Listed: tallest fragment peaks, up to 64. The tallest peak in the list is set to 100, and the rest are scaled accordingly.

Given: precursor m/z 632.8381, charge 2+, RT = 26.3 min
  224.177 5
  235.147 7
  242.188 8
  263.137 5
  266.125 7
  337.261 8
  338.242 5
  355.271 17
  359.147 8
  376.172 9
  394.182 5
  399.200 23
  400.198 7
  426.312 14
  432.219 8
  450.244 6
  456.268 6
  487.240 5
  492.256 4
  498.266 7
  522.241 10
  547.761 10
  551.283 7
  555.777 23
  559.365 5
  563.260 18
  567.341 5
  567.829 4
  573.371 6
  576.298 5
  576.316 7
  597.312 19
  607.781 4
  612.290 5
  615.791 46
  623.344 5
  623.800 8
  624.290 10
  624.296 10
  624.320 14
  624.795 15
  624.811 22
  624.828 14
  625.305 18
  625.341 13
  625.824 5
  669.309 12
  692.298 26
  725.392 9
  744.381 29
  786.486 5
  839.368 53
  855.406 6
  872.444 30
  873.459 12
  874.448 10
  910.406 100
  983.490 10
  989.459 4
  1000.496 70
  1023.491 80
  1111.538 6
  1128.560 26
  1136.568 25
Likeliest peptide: KLIAFEMQER (confidence 99%)
Chemical formula: C56H93N15O16S | Calculated monoisotopic mass: 1263.6645 Da | Error: -2.3 ppm | Matched intensity: 39% | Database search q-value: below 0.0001 | Observed mass: 1263.662 Da | Residues whose order the peaks leave open: Q8-R10
Fragment matches: 432.219 y3, 563.260 y4, 692.298 y5, 839.368 y6, 910.406 y7, 1023.491 y8, 1136.568 y9, 242.188 b2, 355.271 b3, 426.312 b4, 573.371 b5, 224.177 b2-H2O, 337.261 b3-H2O, 338.242 b3-NH3, 624.320 parent-NH3²⁺

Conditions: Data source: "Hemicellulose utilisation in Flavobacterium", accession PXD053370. The sample material stems from Flavobacterium sp. F52. The sample: strain: DSM2064 (UW101); material: whole cells; medium: minimal A medium with xyloglucan. Proteins were cut into peptides with trypsin. The mass spectrometer was Orbitrap Fusion.